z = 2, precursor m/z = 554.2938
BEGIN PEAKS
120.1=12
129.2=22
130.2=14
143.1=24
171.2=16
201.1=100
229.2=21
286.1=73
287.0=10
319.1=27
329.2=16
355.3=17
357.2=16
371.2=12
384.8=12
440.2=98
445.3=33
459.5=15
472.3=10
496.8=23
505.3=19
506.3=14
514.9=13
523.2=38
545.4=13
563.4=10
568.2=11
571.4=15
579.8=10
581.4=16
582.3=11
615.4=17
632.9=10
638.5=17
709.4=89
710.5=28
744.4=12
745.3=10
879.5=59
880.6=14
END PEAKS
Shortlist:
#1 DIGLADYGRK	confident, 99%
Theoretical neutral mass: 1106.5720 Da; Precursor mass error: +0.9 ppm; Intensity explained: 65%; Bonds covered: 6 of 9; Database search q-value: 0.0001; Protein: Adenosylhomocysteinase (ahcY, A9VYP7); Location: 11-20
Ion assignments: 129.2 is y1-H2O, 201.1 is a2, 229.2 is b2, 286.1 is b3, 355.3 is y6²⁺, 371.2 is a4, 440.2 is y8²⁺, 496.8 is y9²⁺, 505.3 is y4-H2O, 523.2 is y4, 545.4 is parent-H2O²⁺, 638.5 is y5, 709.4 is y6, 710.5 is y6+i, 879.5 is y8, 880.6 is y8+i

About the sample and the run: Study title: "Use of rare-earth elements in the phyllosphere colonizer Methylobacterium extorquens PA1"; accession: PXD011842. Source species: Methylorubrum extorquens PA1. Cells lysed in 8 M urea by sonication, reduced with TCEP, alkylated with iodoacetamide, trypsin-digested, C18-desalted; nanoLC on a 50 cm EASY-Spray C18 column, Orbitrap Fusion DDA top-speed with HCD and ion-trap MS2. Conditions of this sample: strain: PA1; material: bacterial cells; setting: in planta (Arabidopsis thaliana phyllosphere). Proteins were digested with trypsin. The peptide ions were fragmented by HCD; the mass spectrometer was Orbitrap Fusion. Fragment m/z values are accurate only to about 0.5.